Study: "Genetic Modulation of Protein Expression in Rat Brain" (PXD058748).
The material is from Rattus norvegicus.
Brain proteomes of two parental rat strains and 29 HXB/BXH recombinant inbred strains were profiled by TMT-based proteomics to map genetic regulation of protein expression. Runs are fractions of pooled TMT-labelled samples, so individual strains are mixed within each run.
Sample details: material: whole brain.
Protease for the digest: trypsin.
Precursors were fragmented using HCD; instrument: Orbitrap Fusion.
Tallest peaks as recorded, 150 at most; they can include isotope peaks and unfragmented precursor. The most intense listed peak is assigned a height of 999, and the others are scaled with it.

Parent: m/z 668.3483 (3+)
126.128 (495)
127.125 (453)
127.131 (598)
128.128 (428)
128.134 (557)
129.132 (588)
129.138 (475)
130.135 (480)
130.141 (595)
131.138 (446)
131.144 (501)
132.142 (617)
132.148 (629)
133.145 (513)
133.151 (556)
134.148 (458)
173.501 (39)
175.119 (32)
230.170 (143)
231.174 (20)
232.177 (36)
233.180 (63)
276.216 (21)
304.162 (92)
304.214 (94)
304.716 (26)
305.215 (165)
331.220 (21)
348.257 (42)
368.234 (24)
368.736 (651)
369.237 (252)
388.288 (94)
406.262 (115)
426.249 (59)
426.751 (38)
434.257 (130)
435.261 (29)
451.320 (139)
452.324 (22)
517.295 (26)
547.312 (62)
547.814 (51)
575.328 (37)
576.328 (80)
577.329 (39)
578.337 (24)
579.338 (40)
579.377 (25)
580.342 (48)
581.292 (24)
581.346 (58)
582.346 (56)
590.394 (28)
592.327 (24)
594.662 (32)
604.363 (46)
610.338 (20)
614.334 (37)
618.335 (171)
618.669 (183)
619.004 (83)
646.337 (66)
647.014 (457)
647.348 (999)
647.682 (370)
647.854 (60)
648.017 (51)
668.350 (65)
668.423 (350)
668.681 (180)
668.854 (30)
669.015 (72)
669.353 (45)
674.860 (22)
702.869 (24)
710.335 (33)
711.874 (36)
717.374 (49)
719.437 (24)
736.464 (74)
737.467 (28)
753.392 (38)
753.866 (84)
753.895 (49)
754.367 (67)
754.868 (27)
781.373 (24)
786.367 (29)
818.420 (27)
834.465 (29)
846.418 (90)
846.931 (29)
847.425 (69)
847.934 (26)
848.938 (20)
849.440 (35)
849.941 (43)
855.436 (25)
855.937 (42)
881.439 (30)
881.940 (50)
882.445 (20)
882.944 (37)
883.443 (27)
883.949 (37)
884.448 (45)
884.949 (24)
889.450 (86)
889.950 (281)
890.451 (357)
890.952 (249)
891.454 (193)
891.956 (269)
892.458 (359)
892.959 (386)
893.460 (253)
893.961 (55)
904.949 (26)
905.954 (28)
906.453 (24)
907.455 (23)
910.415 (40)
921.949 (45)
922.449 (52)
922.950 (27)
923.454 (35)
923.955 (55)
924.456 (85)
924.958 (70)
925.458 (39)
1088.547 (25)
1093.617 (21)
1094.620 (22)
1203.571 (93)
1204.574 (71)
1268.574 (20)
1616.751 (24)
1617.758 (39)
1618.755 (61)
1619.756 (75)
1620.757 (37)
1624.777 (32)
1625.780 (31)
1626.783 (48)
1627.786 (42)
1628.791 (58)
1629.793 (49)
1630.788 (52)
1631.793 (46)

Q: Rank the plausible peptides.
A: (+304.21)-EM(+15.99)EAELEDERK(+304.21), 99%

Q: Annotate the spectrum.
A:
reporter 126.128
reporter 127.125
reporter 127.131
reporter 128.128
reporter 128.134
reporter 129.132
reporter 129.138
reporter 130.135
reporter 130.141
reporter 131.138
reporter 131.144
reporter 132.142
reporter 132.148
reporter 133.145
reporter 133.151
reporter 134.148
y(2)++ 304.214
y(2)++ isotope 304.716
whole tag 305.215
y(3)++ 368.736
y(3)++ isotope 369.237
a(1) 406.262
y(4)++ 426.249
y(4)++ isotope 426.751
b(1) 434.257
b(1) isotope 435.261
y(1) 451.320
y(1) isotope 452.324
b(2)-CH4SO 517.295
y(6)++ 547.312
y(6)++ isotope 547.814
b(2) 581.292
y(2)-NH3 590.394
b(3)-CH4SO 646.337
precursor-CH4SO+++ 647.014
y(8)++ 647.348
y(8)++ isotope 647.854
precursor+++ 668.350
y(9)-H2O++ 702.869
b(3) 710.335
y(9)++ 711.874
b(4)-CH4SO 717.374
y(3)-NH3 719.437
y(3) 736.464
y(3) isotope 737.467
b(4) 781.373
y(4)-NH3 834.465
b(5)-CH4SO 846.418
b(5)-CH4SO isotope 847.425
b(5) 910.415
b(7)-CH4SO 1088.547
y(6) 1093.617
y(6) isotope 1094.620
b(8)-CH4SO 1203.571
b(8)-CH4SO isotope 1204.574

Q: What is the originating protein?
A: Myosin-9 (Myh9, Q62812), residues 1594 to 1604.

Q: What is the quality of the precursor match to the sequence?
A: Theoretical m/z 668.3464; mass error +2.8 ppm.

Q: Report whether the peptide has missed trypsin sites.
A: Cleavage did not occur after R10; the total is 1.